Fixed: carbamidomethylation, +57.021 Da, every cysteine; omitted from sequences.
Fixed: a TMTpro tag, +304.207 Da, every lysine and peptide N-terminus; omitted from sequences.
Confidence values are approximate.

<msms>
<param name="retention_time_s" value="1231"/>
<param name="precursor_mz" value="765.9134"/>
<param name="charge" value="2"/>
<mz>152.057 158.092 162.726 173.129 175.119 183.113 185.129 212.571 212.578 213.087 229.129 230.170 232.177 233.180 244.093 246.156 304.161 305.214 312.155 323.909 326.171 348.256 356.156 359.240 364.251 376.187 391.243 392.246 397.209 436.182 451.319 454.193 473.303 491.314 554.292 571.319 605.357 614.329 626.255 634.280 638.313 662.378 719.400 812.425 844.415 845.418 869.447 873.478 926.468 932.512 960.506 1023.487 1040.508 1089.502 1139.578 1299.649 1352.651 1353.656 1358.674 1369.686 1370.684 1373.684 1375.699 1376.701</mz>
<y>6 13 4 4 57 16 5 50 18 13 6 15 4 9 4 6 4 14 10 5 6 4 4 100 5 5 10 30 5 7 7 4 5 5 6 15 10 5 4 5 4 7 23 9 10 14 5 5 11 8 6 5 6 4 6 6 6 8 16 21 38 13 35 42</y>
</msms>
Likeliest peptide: SVNGGPGSPDLAR
Posterior probability: 99%
PTMs: only the fixed ones; Elemental formula: C58[13C]7H108N18[15N]2O22; Calculated mass: 1529.8123 Da; Share of listed intensity explained: 49%; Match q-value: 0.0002; From protein: Protocadherin 7 (Pcdh7, A0A8I6AB03); Position in protein: 982-994; Taxon: Rattus norvegicus; Residues whose order the peaks leave open: P6-G7, P9-D10
Assignments: {"158.092": "y1-NH3", "175.119": "y1", "185.129": "int(LA)", "213.087": "int(PD)", "229.129": "y2-NH3", "246.156": "y2", "305.214": "cleaved tag", "326.171": "int(PDL)", "359.240": "y3", "364.251": "a1", "392.246": "b1", "397.209": "int(PDLA)", "454.193": "int(PGSPD)", "473.303": "b2-H2O", "491.314": "b2", "554.292": "y5-NH3", "571.319": "y5", "605.357": "b3", "662.378": "b4", "719.400": "b5", "812.425": "y8", "869.447": "y9", "873.478": "b7", "926.468": "y10", "932.512": "a8", "960.506": "b8", "1023.487": "y11-NH3", "1040.508": "y11", "1139.578": "y12"}

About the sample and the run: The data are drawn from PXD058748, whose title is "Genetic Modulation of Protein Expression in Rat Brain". The specimen is from Rattus norvegicus. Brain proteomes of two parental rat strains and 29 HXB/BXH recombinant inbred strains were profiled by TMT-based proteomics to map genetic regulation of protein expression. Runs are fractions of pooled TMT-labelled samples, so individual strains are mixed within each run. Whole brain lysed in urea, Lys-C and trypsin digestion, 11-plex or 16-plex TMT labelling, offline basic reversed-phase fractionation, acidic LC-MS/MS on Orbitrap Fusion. Recorded for this sample: material: whole brain. Enzymatic digestion was performed using trypsin. Setup: Orbitrap Fusion, HCD.